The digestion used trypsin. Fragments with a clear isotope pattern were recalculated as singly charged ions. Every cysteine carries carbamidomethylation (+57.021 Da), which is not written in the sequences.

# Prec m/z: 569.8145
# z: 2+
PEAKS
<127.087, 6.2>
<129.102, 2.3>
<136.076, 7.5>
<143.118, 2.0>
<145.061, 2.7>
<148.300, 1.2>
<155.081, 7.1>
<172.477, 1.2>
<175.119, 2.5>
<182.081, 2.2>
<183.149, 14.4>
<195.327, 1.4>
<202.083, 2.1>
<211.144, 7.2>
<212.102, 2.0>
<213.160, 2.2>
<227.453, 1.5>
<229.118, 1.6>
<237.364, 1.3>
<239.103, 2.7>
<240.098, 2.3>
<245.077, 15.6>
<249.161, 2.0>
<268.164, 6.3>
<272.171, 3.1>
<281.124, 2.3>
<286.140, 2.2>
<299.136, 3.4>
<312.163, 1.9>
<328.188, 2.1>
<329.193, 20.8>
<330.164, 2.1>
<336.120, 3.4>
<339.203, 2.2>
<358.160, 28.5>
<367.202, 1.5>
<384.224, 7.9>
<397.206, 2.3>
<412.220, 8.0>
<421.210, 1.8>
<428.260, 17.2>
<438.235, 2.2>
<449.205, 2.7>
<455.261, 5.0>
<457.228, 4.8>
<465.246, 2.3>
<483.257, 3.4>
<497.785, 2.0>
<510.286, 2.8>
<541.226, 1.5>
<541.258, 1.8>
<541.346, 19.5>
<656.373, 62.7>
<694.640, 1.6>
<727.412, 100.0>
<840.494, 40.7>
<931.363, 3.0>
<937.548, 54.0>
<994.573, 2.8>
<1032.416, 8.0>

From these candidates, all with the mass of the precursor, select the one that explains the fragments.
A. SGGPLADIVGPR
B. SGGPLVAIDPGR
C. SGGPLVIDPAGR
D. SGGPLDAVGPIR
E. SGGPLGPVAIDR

A.

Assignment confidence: 0.99
Annotation: 727.41 is y7, 656.37 is y6, 937.55 is y9, 840.49 is y8, 329.19 is y3, 541.35 is y5, 428.26 is y4, 183.15 is int(PL-CO), 412.22 is b5, 384.22 is a5, 211.14 is int(PL), 155.08 is int(GP), 268.16 is int(GPL), 127.09 is int(GP-CO), 455.26 is a6, 299.14 is b4, 483.26 is b6, 272.17 is y2, 994.57 is y10, 145.06 is b2, 175.12 is y1, 397.21 is int(PLAD), 281.12 is b4-H2O, 465.25 is b6-H2O, 213.16 is int(IV), 339.20 is int(GPLA), 328.19 is int(DIV), 202.08 is b3, 212.10 is int(GGP), 497.79 is y10^2, 312.16 is y3-NH3, 229.12 is int(DI)